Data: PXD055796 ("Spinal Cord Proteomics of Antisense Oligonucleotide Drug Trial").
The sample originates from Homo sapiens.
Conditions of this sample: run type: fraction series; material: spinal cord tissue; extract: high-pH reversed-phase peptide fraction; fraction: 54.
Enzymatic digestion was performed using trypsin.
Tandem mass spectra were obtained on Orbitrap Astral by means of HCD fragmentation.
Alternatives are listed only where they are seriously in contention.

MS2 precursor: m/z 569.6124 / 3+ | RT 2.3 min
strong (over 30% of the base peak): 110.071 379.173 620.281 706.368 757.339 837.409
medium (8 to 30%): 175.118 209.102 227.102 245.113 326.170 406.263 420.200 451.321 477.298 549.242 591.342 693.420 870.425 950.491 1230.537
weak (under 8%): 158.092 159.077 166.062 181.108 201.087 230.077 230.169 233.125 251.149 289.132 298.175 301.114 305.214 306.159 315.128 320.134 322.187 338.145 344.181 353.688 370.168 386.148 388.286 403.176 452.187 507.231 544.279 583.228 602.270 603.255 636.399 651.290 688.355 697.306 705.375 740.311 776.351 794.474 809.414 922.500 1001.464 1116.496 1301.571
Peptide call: [TMTpro]-TANDMIHAENMR (0.99)
Modifications: a TMTpro tag on the N-terminus; Precursor mass error: -2.7 ppm; Share of listed intensity explained: 85%; Bond coverage: 11 of 11; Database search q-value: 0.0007; From protein: Moesin (MSN, P26038); Organism: Homo sapiens; Neutral mass: 1705.815 Da; Residues the ladder does not order: none
Assignments:
y(1): 175.118
y(2): 306.159
y(3): 420.200
y(4): 549.242
y(5): 620.281
y(6): 757.339
y(6)^2: 379.173
y(7): 870.425
y(8): 1001.464
y(9): 1116.496
y(10): 1230.537
y(11): 1301.571
y(11)^2: 651.290
b(1): 406.263
b(2): 477.298
b(3): 591.342
b(4): 706.368
b(5): 837.409
b(6): 950.491
b(7)^2: 544.279
y(1)-NH3: 158.092
y(2)-NH3: 289.132
y(3)-NH3: 403.176
y(5)-H2O: 602.270
y(5)-NH3: 603.255
y(6)-NH3: 740.311
y(6)-H2O^2: 370.168
b(4)-H2O: 688.355
a(5): 809.414
a(6): 922.500
internal HA-CO: 181.108
internal AE: 201.087
internal HA: 209.102
internal ND: 230.077
internal IH: 251.149
internal AND: 301.114
internal AEN: 315.128
internal HAE-H2O: 320.134
internal IHA: 322.187
internal HAE: 338.145
internal HAEN: 452.187
Imm-H: 110.071
intact tag: 305.214